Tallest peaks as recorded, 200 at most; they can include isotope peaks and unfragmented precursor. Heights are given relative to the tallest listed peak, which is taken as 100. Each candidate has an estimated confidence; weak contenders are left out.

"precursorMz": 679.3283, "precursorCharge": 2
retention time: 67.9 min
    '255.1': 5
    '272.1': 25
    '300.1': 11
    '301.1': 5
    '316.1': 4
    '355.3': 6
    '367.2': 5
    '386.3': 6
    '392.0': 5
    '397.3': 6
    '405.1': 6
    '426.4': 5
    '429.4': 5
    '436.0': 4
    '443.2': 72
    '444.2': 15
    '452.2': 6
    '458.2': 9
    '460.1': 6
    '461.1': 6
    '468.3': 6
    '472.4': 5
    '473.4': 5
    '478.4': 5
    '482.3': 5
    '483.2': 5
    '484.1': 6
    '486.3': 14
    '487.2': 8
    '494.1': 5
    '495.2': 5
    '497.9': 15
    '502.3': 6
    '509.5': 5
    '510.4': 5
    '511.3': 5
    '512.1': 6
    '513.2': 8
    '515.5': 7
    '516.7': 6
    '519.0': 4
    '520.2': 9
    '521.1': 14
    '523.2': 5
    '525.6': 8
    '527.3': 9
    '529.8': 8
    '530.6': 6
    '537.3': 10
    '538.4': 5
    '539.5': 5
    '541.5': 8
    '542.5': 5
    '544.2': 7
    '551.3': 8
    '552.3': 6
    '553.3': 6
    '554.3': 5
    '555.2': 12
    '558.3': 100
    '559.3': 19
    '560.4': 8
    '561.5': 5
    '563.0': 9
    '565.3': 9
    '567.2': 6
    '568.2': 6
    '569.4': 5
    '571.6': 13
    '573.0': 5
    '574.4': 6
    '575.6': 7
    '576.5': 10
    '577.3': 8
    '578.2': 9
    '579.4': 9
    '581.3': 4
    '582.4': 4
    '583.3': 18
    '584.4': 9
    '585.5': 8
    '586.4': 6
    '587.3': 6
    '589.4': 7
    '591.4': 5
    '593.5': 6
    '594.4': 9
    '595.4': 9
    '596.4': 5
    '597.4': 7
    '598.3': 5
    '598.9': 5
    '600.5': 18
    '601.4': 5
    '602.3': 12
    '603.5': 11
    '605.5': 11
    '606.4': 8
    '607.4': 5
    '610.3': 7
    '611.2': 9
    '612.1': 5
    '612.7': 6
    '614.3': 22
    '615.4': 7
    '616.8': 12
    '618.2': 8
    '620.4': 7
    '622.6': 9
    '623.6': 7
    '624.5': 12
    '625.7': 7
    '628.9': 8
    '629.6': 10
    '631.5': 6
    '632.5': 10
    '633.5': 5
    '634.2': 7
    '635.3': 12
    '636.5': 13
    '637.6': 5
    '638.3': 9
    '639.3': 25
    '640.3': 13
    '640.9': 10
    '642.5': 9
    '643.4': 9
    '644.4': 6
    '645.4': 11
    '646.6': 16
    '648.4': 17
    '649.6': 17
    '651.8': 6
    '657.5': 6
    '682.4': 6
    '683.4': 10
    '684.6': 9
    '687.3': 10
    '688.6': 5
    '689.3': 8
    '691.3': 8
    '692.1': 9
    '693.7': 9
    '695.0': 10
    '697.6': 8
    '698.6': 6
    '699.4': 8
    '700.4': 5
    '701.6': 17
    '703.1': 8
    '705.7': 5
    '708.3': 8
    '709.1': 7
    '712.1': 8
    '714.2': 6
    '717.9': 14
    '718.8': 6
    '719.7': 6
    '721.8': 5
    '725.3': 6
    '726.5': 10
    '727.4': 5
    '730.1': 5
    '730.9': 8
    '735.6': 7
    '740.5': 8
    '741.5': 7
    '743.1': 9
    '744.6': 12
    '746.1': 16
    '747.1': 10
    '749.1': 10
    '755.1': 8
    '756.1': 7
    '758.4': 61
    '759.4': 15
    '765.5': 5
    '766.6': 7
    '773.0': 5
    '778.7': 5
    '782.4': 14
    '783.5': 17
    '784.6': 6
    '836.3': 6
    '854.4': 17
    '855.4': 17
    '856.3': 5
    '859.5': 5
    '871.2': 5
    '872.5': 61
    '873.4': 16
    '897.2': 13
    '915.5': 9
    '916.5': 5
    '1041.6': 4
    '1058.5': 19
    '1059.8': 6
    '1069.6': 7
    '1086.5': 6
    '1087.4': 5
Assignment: LGEWNTVDGNPR
Confidence in the match: 0.99
Close rivals: none in contention
Calculated monoisotopic mass: 1356.6422 Da
Error: -0.1 ppm
Cleavages seen: 8 of 11
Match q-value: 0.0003
Neutral mass: 1356.642 Da
Order taken from the database: L1-G2, T6-V7, P11-R12
Annotation: y2 or a3 = 272.1, b3 = 300.1, y3 = 386.3, y4 = 443.2, y4 isotope = 444.2, b4-H2O = 468.3, b4 = 486.3, y5 = 558.3, y5 isotope = 559.3, b5-NH3 = 583.3, y10^2 = 594.4, b5 = 600.5, b5 isotope = 601.4, y6-H2O = 639.3, y6-H2O isotope = 640.3, y7 = 758.4, y7 isotope = 759.4, b7-H2O = 782.4, y8-H2O = 854.4, y8-NH3 = 855.4, y8-NH3 isotope = 856.3, y8 = 872.5, y8 isotope = 873.4, b8 = 915.5, b8 isotope = 916.5, y9 = 1058.5, b10 = 1086.5, b10 isotope = 1087.4

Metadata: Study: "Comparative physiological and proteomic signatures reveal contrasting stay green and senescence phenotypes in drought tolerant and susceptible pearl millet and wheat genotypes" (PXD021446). The study's record names Triticum aestivum and [Pennisetum] glaucum subsp. monodii. Comparative physiological and proteomic study of drought stress responses in drought-tolerant and susceptible genotypes of pearl millet (843-22B, ICTP8203) and wheat (White Fife, TRI 5630). Roots, leaves and seeds were collected from well-watered control and drought-stressed plants with four biological replicates per condition to define stay-green and senescence proteome signatures. The digesting enzyme was trypsin. The instrument in this experiment was LTQ Orbitrap Elite; ions were fragmented by CID. Fragment m/z values are accurate only to about 0.5.